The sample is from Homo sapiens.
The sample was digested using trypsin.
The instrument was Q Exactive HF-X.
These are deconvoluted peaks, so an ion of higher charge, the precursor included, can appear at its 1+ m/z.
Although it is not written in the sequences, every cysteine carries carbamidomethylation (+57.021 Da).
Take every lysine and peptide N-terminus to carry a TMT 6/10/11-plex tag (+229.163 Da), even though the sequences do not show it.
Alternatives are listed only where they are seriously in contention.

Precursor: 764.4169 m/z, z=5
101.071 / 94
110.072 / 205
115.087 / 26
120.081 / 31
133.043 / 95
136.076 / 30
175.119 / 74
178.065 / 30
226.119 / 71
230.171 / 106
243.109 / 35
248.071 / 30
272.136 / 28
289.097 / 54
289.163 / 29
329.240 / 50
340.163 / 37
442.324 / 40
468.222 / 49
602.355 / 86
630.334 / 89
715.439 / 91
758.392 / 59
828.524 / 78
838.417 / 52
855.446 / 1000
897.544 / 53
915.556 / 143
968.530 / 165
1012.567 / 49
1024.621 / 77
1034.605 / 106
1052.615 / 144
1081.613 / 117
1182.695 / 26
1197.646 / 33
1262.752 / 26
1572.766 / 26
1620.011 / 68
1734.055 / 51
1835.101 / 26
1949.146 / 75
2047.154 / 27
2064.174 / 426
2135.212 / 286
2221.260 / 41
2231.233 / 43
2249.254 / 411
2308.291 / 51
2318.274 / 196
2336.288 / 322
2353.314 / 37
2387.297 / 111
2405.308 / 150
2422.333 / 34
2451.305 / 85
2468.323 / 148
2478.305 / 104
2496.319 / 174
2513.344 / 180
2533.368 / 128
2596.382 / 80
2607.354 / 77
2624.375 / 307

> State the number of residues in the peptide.
The peptide is 29 residues long.

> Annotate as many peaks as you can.
175.119 → y1
289.163 → y2
630.334 → y5
758.392 → y6
855.446 → y7
968.530 → y8
1081.613 → y9
329.240 → b1
442.324 → b2
602.355 → b3
715.439 → b4
828.524 → b5
915.556 → b6
1052.615 → b7
1262.752 → b9
1620.011 → b10
1734.055 → b11
1835.101 → b12
1949.146 → b13
2064.174 → b14
2135.212 → b15
2249.254 → b16
2336.288 → b17
2496.319 → b18
2624.375 → b19
272.136 → y2-NH3
838.417 → y7-NH3
897.544 → b6-H2O
1034.605 → b7-H2O
2047.154 → b14-NH3
2231.233 → b16-H2O
2318.274 → b17-H2O
2478.305 → b18-H2O
2607.354 → b19-NH3
1024.621 → a7
2221.260 → a16
2308.291 → a17
2468.323 → a18
2596.382 → a19
226.119 → int(PQ)
243.109 → int(QN)
248.071 → int(SC)
289.097 → int(CQ)
340.163 → int(PQN)
468.222 → int(PQNQ)
101.071 → imm(Q)
110.072 → imm(H)
133.043 → imm(C(cam))
230.171 → tag ion

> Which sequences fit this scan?
#1 VICILSHPIKNTNDANSCQIIIPQNQVNR [0.99]

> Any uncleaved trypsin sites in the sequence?
1 in total, after K10.

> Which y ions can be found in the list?
y1, y2, y5, y6, y7, y8 and y9.